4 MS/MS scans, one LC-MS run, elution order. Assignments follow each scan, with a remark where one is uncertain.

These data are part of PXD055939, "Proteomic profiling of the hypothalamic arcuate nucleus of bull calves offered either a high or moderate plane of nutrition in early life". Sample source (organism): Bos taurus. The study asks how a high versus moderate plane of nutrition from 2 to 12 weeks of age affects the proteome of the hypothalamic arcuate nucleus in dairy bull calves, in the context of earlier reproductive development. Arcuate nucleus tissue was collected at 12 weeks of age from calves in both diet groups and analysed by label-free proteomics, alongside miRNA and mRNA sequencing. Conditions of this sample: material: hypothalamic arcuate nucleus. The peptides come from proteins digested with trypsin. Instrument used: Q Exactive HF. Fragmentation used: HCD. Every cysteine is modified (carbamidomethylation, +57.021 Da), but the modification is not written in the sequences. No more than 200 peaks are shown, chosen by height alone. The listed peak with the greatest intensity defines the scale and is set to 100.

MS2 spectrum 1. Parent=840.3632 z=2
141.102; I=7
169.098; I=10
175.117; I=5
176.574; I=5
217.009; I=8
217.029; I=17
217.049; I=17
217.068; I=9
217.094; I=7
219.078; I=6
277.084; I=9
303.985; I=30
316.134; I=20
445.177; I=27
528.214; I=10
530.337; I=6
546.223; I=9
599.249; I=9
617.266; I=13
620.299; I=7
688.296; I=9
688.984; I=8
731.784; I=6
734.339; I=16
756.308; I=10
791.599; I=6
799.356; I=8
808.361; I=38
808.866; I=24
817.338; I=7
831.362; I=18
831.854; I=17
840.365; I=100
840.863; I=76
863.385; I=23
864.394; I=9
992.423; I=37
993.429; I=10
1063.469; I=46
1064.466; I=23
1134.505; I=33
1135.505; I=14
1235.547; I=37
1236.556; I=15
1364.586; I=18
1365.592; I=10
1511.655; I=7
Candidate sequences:
* PAM[+15.9949]ETAAEENTEQSR (0.99)
Monoisotopic mass: 1678.7104 Da | Mass error: +0.8 ppm | Source protein: Glycoprotein M6B (GPM6B, A0A3Q1MJ56) | Order taken from the database: P1-A2, T11-S14
Peak assignments: 141.102: a(2) | 169.098: b(2) | 175.117: y(1) | 219.078: int AM[+15.9949] | 277.084: int M[+15.9949]E | 316.134: b(3) | 445.177: b(4) | 528.214: b(5)-H2O | 546.223: b(5) | 599.249: b(6)-H2O | 617.266: b(6) | 620.299: y(5) | 688.296: b(7) | 734.339: y(6) | 756.308: y(13)++ | 808.361: prec-CH4SO++ | 808.866: prec-CH4SO++ isotope | 817.338: b(8) | 831.362: prec-H2O++ | 840.365: prec++ | 840.863: prec++ isotope | 863.385: y(7) | 864.394: y(7) isotope | 992.423: y(8) | 993.429: y(8) isotope | 1063.469: y(9) | 1064.466: y(9) isotope | 1134.505: y(10) | 1135.505: y(10) isotope | 1235.547: y(11) | 1236.556: y(11) isotope | 1364.586: y(12) | 1365.592: y(12) isotope | 1511.655: y(13)

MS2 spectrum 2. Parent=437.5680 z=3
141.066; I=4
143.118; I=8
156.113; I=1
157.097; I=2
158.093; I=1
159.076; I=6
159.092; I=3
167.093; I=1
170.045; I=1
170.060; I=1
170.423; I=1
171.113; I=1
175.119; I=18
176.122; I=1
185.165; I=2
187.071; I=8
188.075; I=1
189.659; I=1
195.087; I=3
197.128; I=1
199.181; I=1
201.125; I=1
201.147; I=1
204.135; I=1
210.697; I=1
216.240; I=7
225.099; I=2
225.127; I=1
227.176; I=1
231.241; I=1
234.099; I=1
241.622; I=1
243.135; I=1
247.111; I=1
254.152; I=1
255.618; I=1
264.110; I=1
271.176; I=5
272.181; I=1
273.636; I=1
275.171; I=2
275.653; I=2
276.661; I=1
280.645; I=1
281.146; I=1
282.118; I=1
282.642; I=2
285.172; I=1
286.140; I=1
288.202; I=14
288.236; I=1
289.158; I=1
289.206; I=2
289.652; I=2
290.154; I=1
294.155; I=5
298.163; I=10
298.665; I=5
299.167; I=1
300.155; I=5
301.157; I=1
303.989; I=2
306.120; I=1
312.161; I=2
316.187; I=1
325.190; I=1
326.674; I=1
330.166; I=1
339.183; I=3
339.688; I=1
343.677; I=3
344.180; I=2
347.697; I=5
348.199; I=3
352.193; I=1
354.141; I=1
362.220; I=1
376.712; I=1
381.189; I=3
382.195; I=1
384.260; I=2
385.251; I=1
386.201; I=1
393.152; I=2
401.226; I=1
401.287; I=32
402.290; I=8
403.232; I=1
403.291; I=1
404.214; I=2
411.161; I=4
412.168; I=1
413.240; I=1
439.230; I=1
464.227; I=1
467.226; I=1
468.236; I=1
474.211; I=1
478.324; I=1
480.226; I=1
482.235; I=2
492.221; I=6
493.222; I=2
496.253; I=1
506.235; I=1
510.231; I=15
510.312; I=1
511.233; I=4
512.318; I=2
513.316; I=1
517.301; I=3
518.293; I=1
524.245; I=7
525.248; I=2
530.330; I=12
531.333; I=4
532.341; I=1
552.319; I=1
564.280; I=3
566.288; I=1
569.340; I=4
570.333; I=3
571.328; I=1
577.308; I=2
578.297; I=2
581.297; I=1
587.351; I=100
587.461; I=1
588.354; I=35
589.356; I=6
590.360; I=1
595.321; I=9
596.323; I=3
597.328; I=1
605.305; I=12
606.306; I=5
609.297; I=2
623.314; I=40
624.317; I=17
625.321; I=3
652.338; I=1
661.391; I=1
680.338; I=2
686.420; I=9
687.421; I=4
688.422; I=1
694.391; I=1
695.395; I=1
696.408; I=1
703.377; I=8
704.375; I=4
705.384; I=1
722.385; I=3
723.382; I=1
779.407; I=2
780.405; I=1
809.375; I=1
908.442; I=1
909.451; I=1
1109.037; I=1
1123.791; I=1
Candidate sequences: none found

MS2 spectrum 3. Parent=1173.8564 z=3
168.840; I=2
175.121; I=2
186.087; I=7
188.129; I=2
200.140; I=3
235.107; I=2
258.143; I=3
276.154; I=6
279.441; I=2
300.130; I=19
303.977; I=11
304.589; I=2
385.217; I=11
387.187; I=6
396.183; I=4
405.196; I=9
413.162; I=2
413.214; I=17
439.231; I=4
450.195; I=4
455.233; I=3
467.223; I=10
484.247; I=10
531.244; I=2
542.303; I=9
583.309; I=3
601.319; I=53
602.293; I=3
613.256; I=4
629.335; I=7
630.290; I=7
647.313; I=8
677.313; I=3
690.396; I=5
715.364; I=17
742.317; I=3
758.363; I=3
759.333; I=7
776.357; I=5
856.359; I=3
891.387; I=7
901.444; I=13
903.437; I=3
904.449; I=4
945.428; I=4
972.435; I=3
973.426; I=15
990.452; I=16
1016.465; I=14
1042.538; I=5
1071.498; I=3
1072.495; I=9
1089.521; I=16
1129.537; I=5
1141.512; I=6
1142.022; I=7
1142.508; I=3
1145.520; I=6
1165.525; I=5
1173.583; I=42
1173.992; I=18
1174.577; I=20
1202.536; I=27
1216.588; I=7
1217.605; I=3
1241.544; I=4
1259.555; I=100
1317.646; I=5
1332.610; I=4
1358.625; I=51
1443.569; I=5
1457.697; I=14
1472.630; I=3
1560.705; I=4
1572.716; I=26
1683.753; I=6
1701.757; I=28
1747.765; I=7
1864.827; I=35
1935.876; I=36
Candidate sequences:
* SFADENNVFHDPVDGWQNETSSGNLESPAQAR selected as M+1 (0.90)
Monoisotopic mass: 3517.5407 Da | Source protein: Ankyrin 3 (ANK3, A0AAA9RXF1) | Order taken from the database: S1-F2, A3-V13, D14-Q17, N18-E19, G23-L25, P28-A31
Peak assignments: 175.121: y(1) | 235.107: b(2) | 484.247: y(9)-H2O++ | 542.303: y(5) | 629.335: y(6) | 758.363: y(7) | 1042.538: y(10) | 1129.537: y(11) | 1216.588: y(12) | 1317.646: y(13) | 1472.630: b(13) | 1560.705: y(15)

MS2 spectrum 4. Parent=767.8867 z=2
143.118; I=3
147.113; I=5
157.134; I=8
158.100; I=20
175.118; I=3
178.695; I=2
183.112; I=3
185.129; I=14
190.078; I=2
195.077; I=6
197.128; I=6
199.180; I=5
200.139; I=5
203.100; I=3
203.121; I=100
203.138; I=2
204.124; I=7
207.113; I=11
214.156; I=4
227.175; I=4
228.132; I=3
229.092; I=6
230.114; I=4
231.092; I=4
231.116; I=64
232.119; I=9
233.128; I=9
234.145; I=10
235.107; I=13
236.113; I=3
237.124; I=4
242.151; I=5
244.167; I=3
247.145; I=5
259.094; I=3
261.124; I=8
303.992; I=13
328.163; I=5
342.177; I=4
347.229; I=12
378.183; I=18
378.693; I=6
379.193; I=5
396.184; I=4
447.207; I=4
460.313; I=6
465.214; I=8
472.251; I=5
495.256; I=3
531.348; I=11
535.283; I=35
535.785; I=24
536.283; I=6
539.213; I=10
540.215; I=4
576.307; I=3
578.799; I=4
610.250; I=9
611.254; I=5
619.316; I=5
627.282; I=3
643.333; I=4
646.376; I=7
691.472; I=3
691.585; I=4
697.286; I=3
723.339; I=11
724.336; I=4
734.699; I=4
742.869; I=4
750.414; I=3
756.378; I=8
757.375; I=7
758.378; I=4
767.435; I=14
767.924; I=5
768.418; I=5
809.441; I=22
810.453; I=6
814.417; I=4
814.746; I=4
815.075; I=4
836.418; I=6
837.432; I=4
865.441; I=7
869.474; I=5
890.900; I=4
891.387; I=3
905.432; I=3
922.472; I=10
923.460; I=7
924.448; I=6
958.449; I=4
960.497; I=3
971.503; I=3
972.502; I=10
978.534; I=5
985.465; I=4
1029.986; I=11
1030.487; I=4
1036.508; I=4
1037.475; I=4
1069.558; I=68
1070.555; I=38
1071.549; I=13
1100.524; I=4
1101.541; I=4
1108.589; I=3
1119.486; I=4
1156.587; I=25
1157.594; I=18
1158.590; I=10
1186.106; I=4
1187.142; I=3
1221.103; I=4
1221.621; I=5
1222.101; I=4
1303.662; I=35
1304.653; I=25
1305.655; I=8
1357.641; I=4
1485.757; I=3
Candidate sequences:
* MVFSPYYDAILSK selected as M+1 (0.99)
Monoisotopic mass: 1532.7585 Da | Source protein: T-complex 11 like 1 (TCP11L1, A0A3Q1LT06) | Order taken from the database: M1-V2
Peak assignments: 147.113: y(1) | 157.134: int AI-CO | 185.129: int AI | 199.180: int IL-CO | 203.121: a(2) | 204.124: a(2) isotope | 207.113: int FS-CO | 227.175: int IL | 231.116: b(2) | 232.119: b(2) isotope | 233.128: int PY-CO | 234.145: y(2) | 235.107: int FS | 236.113: int FS isotope | 247.145: int VF | 261.124: int PY | 347.229: y(3) | 378.183: b(3) | 447.207: b(4)-H2O | 460.313: y(4) | 465.214: b(4) | 531.348: y(5) | 535.283: y(9)++ | 535.785: y(9)++ isotope | 536.283: y(9)++ 2nd isotope | 539.213: int PYYD | 540.215: int PYYD isotope | 578.799: y(10)++ | 610.250: int PYYDA | 611.254: int PYYDA isotope | 643.333: y(11)-H2O++ | 646.376: y(6) | 723.339: int PYYDAI | 724.336: int PYYDAI isotope | 809.441: y(7) | 972.502: y(8) | 1069.558: y(9) | 1070.555: y(9) isotope | 1071.549: y(9) 2nd isotope | 1156.587: y(10) | 1157.594: y(10) isotope | 1158.590: y(10) 2nd isotope | 1303.662: y(11)